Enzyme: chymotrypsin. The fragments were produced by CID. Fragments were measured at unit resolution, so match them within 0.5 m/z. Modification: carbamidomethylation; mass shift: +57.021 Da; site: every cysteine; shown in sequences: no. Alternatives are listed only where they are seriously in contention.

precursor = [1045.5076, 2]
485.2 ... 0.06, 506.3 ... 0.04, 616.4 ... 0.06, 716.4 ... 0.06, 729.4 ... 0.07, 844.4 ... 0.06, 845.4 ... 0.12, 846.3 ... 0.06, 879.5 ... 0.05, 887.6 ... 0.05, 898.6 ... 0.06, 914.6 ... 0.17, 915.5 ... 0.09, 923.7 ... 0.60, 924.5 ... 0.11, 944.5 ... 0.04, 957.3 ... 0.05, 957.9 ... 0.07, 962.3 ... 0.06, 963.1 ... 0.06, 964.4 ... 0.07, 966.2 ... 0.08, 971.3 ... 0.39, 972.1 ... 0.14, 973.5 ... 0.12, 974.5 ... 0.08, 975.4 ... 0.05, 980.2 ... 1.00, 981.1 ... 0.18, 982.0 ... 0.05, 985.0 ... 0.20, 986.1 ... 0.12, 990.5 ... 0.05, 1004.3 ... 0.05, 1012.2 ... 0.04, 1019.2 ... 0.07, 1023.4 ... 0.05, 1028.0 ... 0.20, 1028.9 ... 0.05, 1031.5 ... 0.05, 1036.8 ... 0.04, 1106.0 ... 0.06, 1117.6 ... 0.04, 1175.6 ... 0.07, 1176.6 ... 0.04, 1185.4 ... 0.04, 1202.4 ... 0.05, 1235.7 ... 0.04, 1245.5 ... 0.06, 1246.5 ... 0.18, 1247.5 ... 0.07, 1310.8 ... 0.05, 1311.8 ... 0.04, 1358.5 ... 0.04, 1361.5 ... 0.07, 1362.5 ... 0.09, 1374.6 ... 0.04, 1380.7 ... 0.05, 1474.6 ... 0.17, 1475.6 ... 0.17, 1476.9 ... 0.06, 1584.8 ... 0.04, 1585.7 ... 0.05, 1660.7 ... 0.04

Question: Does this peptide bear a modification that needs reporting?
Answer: No, none to report.

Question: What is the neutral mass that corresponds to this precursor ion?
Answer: 2089.001 Da, obtained as 2 × (m/z − 1.00728).

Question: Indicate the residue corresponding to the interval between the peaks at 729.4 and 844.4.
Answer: Subtraction gives 115.0, which matches the residue mass of aspartate (D) (115.0).

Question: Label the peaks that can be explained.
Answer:
y6 616.4
y7 +I 729.4
y8 +D 844.4
y11 +SDA 1117.6
y13 +GA 1245.5
y14 +E 1374.6
y16 +PL 1584.8
y18 2+ +RF 944.5
b4 506.3
b6 +PL 716.4
b7 +E 845.4
b9 +GA 973.5
b11 +SD 1175.6
b12 +A 1246.5
b13 +D 1361.5
b14 +I 1474.6
b16 +GE 1660.7
b18 2+ +NA 923.7
b19 2+ +L 980.2
y9-NH3 898.6
b18-H2O 2+ 914.6
b7 M+1 846.3
b9 M+1 974.5
b11 M+1 1176.6
b12 M+1 1247.5
b14 M+1 1475.6
y16 M+1 1585.7

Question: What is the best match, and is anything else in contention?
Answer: DSRFPLEGASDADIGENALL
Confidence in the match: 99%
Competing matches: none close

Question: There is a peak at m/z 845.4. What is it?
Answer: Assignment for m/z 845.4: b7, i.e. the first 7 residues (DSRFPLE), charge 1+.

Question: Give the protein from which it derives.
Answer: Protocadherin alpha-4 (PCDHA4, Q9UN74), residues 149 to 168; it is shared, with other genes numbering 2.

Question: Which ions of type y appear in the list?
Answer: y6, y7, y8, y11, y13, y14, y16 and y18.